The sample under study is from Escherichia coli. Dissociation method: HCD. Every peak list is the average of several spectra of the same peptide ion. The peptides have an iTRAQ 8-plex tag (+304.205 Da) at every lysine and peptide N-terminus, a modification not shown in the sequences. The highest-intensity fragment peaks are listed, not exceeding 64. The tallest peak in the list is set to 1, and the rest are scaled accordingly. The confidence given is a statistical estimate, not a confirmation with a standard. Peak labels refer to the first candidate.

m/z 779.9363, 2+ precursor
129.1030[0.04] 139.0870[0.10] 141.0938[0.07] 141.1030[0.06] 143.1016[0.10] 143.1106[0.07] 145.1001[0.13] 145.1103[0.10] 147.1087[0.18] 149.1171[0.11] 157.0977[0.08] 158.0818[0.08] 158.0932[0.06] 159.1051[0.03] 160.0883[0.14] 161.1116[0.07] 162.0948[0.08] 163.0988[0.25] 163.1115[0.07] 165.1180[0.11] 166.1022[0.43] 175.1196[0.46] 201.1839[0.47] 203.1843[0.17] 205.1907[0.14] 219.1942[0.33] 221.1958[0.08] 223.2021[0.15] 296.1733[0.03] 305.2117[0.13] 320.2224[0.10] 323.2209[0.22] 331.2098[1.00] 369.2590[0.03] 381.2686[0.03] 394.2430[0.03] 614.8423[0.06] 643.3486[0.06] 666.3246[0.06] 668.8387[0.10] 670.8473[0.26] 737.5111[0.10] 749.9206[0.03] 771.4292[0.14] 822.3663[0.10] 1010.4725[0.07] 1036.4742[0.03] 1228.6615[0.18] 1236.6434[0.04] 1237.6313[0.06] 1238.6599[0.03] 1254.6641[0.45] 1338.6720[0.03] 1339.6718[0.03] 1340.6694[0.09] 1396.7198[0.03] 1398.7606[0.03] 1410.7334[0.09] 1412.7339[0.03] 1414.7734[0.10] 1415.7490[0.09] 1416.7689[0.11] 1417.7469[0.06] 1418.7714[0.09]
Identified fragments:
m/z 175.1196: y1+ +R
m/z 331.2098: y3+ +GV
m/z 822.3663: y7+
m/z 737.5111: b1+ +K
m/z 1228.6615: b5+
m/z 614.8423: b5++
m/z 643.3486: b6++ +G
m/z 158.0932: y1-NH3+
m/z 771.4292: precursor-NH3++
m/z 305.2117: intact tag
Ranked matches:
- KMNMDGVR | 98%
Elemental formula: C51[13C]14H115N19[15N]2O18S2 | Monoisotopic mass: 1557.8581 Da | Explained intensity: 28% | Organism: Escherichia coli | Residues whose order the peaks leave open: M2-D5